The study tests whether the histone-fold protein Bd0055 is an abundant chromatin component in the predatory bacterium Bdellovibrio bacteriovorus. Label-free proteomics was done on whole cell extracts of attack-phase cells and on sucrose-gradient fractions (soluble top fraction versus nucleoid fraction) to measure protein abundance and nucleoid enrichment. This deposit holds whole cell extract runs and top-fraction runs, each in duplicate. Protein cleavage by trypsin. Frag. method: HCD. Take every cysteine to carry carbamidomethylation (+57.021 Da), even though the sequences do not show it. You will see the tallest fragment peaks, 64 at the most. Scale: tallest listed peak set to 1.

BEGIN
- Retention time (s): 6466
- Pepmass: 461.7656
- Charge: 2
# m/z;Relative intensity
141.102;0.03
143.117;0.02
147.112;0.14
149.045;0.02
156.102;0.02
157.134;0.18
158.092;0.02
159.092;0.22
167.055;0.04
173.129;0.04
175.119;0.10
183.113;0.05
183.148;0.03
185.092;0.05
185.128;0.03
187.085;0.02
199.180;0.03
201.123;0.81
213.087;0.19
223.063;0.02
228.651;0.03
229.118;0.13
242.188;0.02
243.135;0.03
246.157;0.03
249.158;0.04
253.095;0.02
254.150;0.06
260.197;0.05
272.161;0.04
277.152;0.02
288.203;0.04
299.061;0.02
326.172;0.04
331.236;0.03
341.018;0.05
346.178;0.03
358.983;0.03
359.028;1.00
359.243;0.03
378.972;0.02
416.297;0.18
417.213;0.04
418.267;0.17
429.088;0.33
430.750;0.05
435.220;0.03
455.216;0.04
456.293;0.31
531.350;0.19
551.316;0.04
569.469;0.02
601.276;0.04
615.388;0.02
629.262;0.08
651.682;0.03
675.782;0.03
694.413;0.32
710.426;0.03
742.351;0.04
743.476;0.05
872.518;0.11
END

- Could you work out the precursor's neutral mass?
  The neutral mass is 921.517 Da, from (m/z − 1.00728) × 2.

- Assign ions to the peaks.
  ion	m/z
y1 +K	147.112
y2 +L	260.197
y3 +A	331.236
y4 +S	418.267
y5 +L	531.350
y6 +Y	694.413
b2 +DL	229.118
y2-H2O	242.188
a2	201.123
LSA-H2O internal	254.150
LSA internal	272.161
YLSA internal	435.220

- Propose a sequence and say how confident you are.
  - DLYLSALK - 0.99